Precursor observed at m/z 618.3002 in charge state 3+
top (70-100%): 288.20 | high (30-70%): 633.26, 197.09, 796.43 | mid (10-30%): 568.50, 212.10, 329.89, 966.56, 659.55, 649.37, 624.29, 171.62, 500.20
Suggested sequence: VNPDGTFDPNFFVDLR - 0.60
Precursor neutral mass: 1851.879 Da
Fragment assignments:
288.20,y2
197.09,b2-NH3
796.43,y6
212.10,NP internal
649.37,y5

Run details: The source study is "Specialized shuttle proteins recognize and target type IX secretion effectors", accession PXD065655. Sample origin: Flavobacterium johnsoniae. Sample details: strain: CJ1827 (streptomycin-resistant derivative of ATCC 17061); material: cell lysate; medium: Casitone Yeast Extract (CYE); extract: anti-GFP co-immunoprecipitation after DSSO cross-linking. The peptides result from digestion with trypsin. Spectra from Q Exactive Plus. Fragment m/z values are singly charged equivalents where a charge could be assigned, and as recorded otherwise.